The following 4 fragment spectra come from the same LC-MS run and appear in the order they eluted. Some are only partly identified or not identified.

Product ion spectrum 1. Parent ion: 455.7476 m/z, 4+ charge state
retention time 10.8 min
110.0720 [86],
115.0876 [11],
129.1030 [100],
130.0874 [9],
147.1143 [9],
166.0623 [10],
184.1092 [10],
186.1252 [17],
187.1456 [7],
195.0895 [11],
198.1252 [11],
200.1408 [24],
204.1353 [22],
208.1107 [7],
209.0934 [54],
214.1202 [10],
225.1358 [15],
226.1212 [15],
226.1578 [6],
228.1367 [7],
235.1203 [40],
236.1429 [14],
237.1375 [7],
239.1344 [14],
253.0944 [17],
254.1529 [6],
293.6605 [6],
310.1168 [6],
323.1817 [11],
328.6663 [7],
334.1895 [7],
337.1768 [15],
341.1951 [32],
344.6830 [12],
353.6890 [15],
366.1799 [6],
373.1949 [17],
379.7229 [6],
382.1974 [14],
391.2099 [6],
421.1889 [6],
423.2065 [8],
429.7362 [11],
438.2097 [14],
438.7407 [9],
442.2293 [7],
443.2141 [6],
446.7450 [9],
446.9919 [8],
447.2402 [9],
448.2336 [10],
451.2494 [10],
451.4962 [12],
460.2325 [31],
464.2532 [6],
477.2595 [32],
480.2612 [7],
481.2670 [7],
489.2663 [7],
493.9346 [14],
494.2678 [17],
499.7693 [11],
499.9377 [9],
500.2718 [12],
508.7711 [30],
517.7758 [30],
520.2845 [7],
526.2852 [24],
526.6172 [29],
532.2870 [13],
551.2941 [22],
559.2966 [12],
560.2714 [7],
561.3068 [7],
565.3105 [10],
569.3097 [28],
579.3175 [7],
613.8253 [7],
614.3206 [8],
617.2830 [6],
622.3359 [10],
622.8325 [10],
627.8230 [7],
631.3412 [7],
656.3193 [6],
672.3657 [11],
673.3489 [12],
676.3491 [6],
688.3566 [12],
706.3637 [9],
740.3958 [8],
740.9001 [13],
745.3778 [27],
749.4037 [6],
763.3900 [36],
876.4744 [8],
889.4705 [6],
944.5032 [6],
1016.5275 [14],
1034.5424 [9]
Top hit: NKPHVN[Ammonia-loss]IGTIGHIDHGK
Conf.: 35%
Alternative assignments: N[Ammonia-loss]KPHVNIGTIGHIDHGK, probability 30%
The doubt is over which residue is modified.
Marked peaks for the first candidate:
  147.1143 y1
  204.1353 y2
  341.1951 y3
  569.3097 y5
  706.3637 y6
  353.6890 y6++
  763.3900 y7
  382.1974 y7++
  876.4744 y8
  438.7407 y8++
  489.2663 y9++
  1034.5424 y10
  517.7758 y10++
  622.8325 y12++
  672.3657 y13++
  740.9001 y14++
  494.2678 y14+++
  526.6172 y15+++
  477.2595 b4
  239.1344 b4++
  673.3489 b6
  337.1768 b6++
  944.5032 b9
  740.3958 b14++
  493.9346 b14+++
  129.1030 y1-H2O
  130.0874 y1-NH3
  186.1252 y2-H2O
  438.2097 y4-H2O
  551.2941 y5-H2O
  688.3566 y6-H2O
  344.6830 y6-H2O++
  745.3778 y7-H2O
  373.1949 y7-H2O++
  429.7362 y8-H2O++
  480.2612 y9-H2O++
  1016.5275 y10-H2O
  508.7711 y10-H2O++
  565.3105 y11-H2O++
  613.8253 y12-H2O++
  614.3206 y12-NH3++
  225.1358 b2-H2O
  226.1212 b2-NH3
  460.2325 b4-NH3
  559.2966 b5-NH3
  656.3193 b6-NH3
  328.6663 b6-NH3++
  520.2845 b10-H2O++
  451.2494 p-H2O++++
  451.4962 p-NH3++++
  195.0895 int. GH
  226.1578 int. KP
  235.1203 int. PH
  237.1375 int. HV
  253.0944 int. DH
  310.1168 int. DHG
  334.1895 int. PHV
  366.1799 int. HID
  447.2402 int. HVN[Ammonia-loss]I
  110.0720 imm(H)

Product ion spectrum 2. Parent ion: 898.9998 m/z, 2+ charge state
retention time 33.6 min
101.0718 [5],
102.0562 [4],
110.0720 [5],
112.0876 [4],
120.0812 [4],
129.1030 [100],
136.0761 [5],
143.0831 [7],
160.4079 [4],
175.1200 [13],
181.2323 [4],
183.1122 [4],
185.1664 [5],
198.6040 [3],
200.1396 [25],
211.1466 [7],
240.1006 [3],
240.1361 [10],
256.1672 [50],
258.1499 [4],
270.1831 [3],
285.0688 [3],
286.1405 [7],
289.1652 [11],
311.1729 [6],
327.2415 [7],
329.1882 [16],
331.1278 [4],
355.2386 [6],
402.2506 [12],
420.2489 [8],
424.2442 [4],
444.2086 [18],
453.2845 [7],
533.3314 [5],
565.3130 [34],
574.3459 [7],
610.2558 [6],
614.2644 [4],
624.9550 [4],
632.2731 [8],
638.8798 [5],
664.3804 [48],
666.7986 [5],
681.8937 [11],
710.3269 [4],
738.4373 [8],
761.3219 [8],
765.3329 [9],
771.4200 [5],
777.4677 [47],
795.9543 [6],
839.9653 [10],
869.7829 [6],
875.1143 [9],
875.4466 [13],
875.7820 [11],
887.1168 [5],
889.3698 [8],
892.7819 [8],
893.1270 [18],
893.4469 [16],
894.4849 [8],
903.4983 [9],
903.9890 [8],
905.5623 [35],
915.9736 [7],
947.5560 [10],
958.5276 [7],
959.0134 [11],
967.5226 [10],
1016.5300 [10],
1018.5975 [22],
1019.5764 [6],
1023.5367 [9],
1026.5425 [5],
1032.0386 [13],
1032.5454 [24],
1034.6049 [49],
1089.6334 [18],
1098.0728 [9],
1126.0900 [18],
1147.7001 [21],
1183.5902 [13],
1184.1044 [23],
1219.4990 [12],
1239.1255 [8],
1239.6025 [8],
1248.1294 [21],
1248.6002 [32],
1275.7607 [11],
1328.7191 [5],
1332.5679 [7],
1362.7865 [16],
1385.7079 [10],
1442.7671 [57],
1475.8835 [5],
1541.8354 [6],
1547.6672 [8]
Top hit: AALVGGD[Dehydrated]AAAAETALLTATK
Conf.: 85%
Marked peaks:
  420.2489 y4
  533.3314 y5
  947.5560 y9
  1018.5975 y10
  1089.6334 y11
  1328.7191 y14
  1442.7671 y16
  1541.8354 y17
  771.4200 y17++
  143.0831 b2
  256.1672 b3
  355.2386 b4
  129.1030 y1-H2O
  327.2415 a4
  102.0562 imm(E)

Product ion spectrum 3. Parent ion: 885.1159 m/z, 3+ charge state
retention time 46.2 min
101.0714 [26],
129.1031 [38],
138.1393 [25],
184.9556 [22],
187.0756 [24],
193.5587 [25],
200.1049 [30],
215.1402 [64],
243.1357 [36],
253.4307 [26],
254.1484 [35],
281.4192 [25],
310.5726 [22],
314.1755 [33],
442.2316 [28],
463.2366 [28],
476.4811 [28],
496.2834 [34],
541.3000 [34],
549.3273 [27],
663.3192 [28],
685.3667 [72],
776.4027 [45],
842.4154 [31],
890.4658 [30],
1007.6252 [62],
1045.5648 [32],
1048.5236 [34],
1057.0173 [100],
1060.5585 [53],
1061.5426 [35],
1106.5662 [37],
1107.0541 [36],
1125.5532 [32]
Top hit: EIAQVGTISANSDATIGNIIAEAMNK with a sodium ion in place of a proton (+21.982 Da) (unlocalised)
Conf.: 40%
Marked peaks:
  463.2366 y4
  663.3192 y6
  776.4027 y7
  1060.5585 y10
  842.4154 y16++
  1057.0173 y21++
  1106.5662 y22++
  243.1357 b2
  314.1755 b3
  442.2316 b4
  541.3000 b5
  129.1031 y1-H2O
  1048.5236 y21-NH3++
  215.1402 a2
  200.1049 int. AQ
  101.0714 imm(Q)

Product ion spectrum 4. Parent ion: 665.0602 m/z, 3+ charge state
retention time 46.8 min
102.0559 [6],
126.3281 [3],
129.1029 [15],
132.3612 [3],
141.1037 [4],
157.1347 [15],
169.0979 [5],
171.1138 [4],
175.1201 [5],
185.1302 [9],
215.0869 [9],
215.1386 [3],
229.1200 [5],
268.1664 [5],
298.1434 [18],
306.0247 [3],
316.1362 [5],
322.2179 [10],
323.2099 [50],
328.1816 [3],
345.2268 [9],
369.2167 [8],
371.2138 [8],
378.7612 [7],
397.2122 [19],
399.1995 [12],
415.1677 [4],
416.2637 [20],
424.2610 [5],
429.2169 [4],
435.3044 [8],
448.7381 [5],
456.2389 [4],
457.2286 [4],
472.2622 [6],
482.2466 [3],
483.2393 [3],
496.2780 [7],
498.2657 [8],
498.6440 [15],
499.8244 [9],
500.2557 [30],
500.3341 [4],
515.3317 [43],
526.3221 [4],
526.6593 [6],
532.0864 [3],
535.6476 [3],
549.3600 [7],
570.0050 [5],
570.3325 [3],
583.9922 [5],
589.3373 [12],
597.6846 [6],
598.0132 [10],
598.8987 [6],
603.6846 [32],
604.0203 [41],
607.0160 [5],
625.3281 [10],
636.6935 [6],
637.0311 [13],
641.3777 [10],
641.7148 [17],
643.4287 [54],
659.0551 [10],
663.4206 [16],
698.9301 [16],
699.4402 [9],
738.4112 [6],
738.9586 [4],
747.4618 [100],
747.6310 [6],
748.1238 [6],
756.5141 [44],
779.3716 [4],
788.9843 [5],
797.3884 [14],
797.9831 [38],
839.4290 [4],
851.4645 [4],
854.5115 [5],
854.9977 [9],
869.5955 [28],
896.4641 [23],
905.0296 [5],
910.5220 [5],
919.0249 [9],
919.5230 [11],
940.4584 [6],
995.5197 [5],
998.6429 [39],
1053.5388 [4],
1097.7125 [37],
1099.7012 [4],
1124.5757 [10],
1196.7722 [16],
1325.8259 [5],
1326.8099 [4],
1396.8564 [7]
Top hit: ALT[Dehydrated]MTPAEVVEIIKVAGLR
Conf.: 50%
Alternative assignments: ALTMT[Dehydrated]PAEVVEIIKVAGLR, probability 30%
The doubt is over which residue is modified.
Marked peaks for the first candidate:
  175.1201 y1
  345.2268 y3
  416.2637 y4
  515.3317 y5
  643.4287 y6
  322.2179 y6++
  756.5141 y7
  378.7612 y7++
  869.5955 y8
  435.3044 y8++
  998.6429 y9
  499.8244 y9++
  1097.7125 y10
  549.3600 y10++
  1196.7722 y11
  598.8987 y11++
  1325.8259 y12
  663.4206 y12++
  1396.8564 y13
  698.9301 y13++
  747.4618 y14++
  797.9831 y15++
  905.0296 y17++
  603.6846 y17+++
  641.3777 y18+++
  185.1302 b2
  268.1664 b3
  500.2557 b5
  797.3884 b8
  896.4641 b9
  995.5197 b10
  1124.5757 b11
  738.9586 y14-NH3++
  788.9843 y15-H2O++
  854.5115 y16-H2O++
  854.9977 y16-NH3++
  482.2466 b5-H2O
  779.3716 b8-H2O
  157.1347 a2
  472.2622 a5
  659.0551 p-H2O+++
  141.1037 int. PA-CO
  169.0979 int. PA
  171.1138 int. VA
  215.0869 int. T[Dehydrated]M
  229.1200 int. EV
  298.1434 int. PAE
  316.1362 int. T[Dehydrated]MT
  397.2122 int. PAEV
  429.2169 int. LT[Dehydrated]MT
  457.2286 int. EVVE
  496.2780 int. PAEVV
  102.0559 imm(E)
  604.0203 y17+++ iso1
  641.7148 y18+++ iso1

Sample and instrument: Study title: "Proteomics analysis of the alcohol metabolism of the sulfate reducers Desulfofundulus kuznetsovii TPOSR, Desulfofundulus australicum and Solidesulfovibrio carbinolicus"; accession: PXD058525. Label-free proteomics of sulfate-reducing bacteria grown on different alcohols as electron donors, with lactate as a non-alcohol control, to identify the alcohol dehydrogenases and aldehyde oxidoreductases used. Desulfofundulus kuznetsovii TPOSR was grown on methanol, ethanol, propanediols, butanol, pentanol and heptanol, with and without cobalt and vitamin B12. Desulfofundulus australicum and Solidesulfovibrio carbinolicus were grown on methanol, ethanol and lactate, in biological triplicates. Recorded for this sample: material: cells; genotype: wild type; treatment: electron donor: ethanol; dose: 20 mM; medium: sulfate basal medium with cobalt and vitamin B12; time: mid-exponential phase. Cleavage enzyme: trypsin. Spectra were recorded on Orbitrap Exploris 480 using HCD fragmentation.